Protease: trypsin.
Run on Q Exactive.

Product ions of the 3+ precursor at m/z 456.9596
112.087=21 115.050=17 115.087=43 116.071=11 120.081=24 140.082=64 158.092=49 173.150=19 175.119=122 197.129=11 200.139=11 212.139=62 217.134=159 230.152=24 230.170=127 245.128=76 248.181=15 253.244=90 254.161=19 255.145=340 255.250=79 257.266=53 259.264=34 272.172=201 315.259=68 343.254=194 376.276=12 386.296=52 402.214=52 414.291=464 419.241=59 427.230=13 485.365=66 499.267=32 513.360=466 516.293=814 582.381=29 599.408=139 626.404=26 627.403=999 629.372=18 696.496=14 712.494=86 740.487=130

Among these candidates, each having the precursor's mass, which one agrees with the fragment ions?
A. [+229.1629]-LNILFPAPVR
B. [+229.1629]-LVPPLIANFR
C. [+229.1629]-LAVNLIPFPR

The answer is [+229.1629]-LAVNLIPFPR, option C. Matched b and y fragment ions: 2 for A, 2 for B and 10 for C.

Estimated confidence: firm, 99%
Assigned peaks:
  175.119 y1
  272.172 y2
  419.241 y3
  516.293 y4
  629.372 y5
  343.254 b1
  414.291 b2
  513.360 b3
  627.403 b4
  740.487 b5
  158.092 y1-NH3
  254.161 y2-H2O
  255.145 y2-NH3
  402.214 y3-NH3
  499.267 y4-NH3
  315.259 a1
  386.296 a2
  485.365 a3
  599.408 a4
  712.494 a5
  217.134 PF-CO internal
  245.128 PF internal
  112.087 imm R-NH3
  120.081 imm F
  230.170 cleaved tag